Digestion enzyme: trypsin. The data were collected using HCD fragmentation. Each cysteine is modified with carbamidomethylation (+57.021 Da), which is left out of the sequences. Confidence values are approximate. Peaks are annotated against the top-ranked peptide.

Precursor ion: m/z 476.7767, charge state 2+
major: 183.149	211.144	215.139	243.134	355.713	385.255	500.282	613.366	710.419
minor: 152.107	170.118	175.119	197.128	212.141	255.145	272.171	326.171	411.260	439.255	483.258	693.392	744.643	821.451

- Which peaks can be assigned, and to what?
  175.119 is y1, 183.149 is int PI-CO, 211.144 is int PI, 215.139 is a2, 243.134 is b2, 255.145 is y2-NH3, 272.171 is y2, 326.171 is int PID, 355.713 is y6²⁺, 385.255 is y3, 439.255 is int PIDL, 483.258 is y4-NH3, 500.282 is y4, 613.366 is y5, 693.392 is y6-NH3, 710.419 is y6, 821.451 is y7-H2O

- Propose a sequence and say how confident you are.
  LEPIDLPR
Confidence in the match: confident, 99%

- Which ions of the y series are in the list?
  y1, y2, y3, y4, y5 and y6.